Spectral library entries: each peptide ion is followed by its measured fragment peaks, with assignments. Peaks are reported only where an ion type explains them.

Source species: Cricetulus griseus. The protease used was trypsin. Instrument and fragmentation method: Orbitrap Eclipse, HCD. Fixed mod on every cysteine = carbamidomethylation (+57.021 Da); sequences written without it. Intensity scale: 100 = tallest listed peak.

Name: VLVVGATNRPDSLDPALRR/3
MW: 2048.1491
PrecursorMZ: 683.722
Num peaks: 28
175.118 17 y1
185.164 37 a2
213.159 50 b2
306.700 100 y5++
312.229 20 b3
438.284 3 int PALR
464.273 12 y8++
570.307 3 y10++
579.984 6 y16+++
612.394 24 y5
613.003 24 y17+++
650.699 9 y18+++
651.031 12 y18+++ 13C
755.907 4 y13++
791.427 6 y14++
810.936 4 y15-H2O++
811.426 14 y15-NH3++
819.934 42 y15++
860.462 6 y16-H2O++
860.961 11 y16-NH3++
869.472 37 y16++
910.486 12 y17-NH3++
919.004 41 y17++
927.528 4 y8
938.025 4 b18++
975.546 4 y18++
1122.622 7 b11
1437.765 31 b14
Confidence: very strong

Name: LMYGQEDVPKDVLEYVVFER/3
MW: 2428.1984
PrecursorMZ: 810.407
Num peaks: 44
175.119 9 y1
185.165 3 int VL-CO
186.087 4 int GQ
213.159 3 int VL
217.136 75 a2
221.093 4 int YG
226.120 3 y3++
226.155 7 int PK
243.133 5 int LE
245.131 33 b2
277.116 4 int FE
304.163 4 y2
315.130 4 int GQE
349.150 5 int YGQ
376.187 4 int VFE
430.160 4 int GQED
440.253 4 int DVPK
451.229 12 y3
550.297 29 y4
553.336 7 int PKDVL
638.794 4 b11++
649.368 18 y5
682.380 10 int PKDVLE
747.400 31 y12++
796.935 6 y13++
797.443 8 y13++ 13C
812.427 27 y6
845.434 7 y14-H2O++
854.451 6 y14++
918.967 12 y15++
941.469 26 y7
974.481 5 y16-NH3++
983.000 7 y16++
1002.993 4 y17-NH3++
1011.515 39 y17++
1054.559 19 y8
1084.048 6 y18-H2O++
1084.540 9 y18-NH3++
1093.046 100 y18++
1153.619 6 y9
1158.565 21 y19++
1268.650 13 y10
1493.798 55 y12
1592.869 5 y13
Confidence: very strong

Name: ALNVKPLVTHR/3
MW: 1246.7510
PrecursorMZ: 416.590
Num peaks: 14
157.133 92 a2
175.119 47 y1
185.128 25 b2
207.113 23 y3++
312.178 9 y2
361.722 11 y6++
413.223 30 y3
425.768 25 y7++
475.299 8 y8++
512.295 18 y4
532.325 37 y9++
588.866 10 y10++
722.430 100 y6
850.528 11 y7
Confidence: very strong